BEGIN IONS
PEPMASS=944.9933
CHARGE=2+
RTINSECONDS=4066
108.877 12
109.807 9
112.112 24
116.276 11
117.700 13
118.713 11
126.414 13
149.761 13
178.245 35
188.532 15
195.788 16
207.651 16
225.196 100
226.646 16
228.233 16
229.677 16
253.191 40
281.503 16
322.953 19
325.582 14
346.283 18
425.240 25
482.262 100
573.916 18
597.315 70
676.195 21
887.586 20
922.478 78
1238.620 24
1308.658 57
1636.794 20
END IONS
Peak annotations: a1+ (112.11); a2+ (225.20); b2+ (253.19); b4+ (425.24); b5+ (482.26); y4+ (597.32); y7+ (922.48); y11+ (1308.66); y15+ (1636.79)
Putative peptide: [Delta:H(2)C(2)]-LLDGGVADSIPLDFFQR [40%]
Neutral mass: 1887.972 Da

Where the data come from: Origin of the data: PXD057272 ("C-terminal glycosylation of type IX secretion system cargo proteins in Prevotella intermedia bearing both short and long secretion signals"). Organism(s): Prevotella intermedia ATCC 25611 = DSM 20706. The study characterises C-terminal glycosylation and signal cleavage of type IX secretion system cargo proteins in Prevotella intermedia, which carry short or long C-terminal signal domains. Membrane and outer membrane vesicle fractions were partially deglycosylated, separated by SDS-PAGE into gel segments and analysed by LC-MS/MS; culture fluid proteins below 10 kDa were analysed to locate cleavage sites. The proteins had been digested by trypsin. Instrument | Orbitrap Fusion Lumos.